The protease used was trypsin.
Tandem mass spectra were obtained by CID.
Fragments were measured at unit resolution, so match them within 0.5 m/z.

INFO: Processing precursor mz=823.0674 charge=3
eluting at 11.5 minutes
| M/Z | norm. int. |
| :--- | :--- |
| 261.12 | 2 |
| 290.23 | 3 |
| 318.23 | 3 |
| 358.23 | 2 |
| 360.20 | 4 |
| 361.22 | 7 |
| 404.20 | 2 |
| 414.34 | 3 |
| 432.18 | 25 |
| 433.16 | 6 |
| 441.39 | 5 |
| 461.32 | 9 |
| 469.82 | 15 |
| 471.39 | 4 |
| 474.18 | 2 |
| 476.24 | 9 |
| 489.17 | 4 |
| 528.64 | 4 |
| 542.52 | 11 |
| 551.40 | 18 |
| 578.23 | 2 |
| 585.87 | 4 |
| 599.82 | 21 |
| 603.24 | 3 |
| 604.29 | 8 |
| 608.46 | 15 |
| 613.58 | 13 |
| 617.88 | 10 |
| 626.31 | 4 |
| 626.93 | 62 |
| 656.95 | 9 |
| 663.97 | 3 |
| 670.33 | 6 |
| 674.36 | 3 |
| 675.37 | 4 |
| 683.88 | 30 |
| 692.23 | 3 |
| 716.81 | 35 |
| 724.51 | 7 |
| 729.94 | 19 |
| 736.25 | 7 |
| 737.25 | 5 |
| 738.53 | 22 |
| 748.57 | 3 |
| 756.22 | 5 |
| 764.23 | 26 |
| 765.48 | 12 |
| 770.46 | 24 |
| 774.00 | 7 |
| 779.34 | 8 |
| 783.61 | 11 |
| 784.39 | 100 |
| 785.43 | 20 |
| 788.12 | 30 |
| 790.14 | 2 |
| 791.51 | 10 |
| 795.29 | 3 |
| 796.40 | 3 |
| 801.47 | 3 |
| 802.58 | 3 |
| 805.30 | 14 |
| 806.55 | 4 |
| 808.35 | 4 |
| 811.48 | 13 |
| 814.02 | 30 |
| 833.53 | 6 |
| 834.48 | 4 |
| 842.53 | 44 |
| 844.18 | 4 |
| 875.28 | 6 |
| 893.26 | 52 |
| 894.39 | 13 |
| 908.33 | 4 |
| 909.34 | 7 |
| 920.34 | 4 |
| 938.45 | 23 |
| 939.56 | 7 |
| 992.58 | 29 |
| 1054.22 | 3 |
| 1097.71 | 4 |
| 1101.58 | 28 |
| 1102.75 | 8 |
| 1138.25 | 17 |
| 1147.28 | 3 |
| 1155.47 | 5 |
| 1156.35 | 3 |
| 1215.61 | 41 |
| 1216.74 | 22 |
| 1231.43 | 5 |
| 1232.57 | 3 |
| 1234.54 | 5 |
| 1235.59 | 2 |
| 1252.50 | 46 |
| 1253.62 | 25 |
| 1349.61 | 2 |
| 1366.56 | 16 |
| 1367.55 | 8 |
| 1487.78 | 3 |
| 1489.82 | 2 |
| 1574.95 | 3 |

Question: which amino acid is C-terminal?
It is arginine (R).

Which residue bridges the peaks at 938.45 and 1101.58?
That is a gap of 163.13, so it matches tyrosine (Y) (residue mass 163.06).

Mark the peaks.
361.22 -> y3 | 476.24 -> y4 | 604.29 -> y5 | 764.23 -> y6 | 893.26 -> y7 | 992.58 -> y8 | 1155.47 -> y9 | 578.23 -> y9^2+ | 1252.50 -> y10 | 626.93 -> y10^2+ | 1366.56 -> y11 | 683.88 -> y11^2+ | 842.53 -> y14^2+ | 358.23 -> b1 | 471.39 -> b2 | 670.33 -> b5 | 784.39 -> b6 | 938.45 -> b8 | 469.82 -> b8^2+ | 1101.58 -> b9 | 551.40 -> b9^2+ | 1215.61 -> b10 | 608.46 -> b10^2+ | 656.95 -> b11^2+ | 738.53 -> b12^2+ | 788.12 -> b13^2+ | 875.28 -> y7-18 | 1234.54 -> y10-18 | 617.88 -> y10-18^2+ | 1138.25 -> b19-18^2+ | 785.43 -> b6 13C | 894.39 -> y7 13C | 939.56 -> b8 13C | 1102.75 -> b9 13C | 1156.35 -> y9 13C | 1216.74 -> b10 13C | 1235.59 -> y10-18 13C | 1253.62 -> y10 13C | 1367.55 -> y11 13C

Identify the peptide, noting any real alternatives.
[TMT6plex]-QLAAGNPGYNPYVEC[Carbamidomethyl]QDSVR
Estimated confidence: confident
Competing matches: none found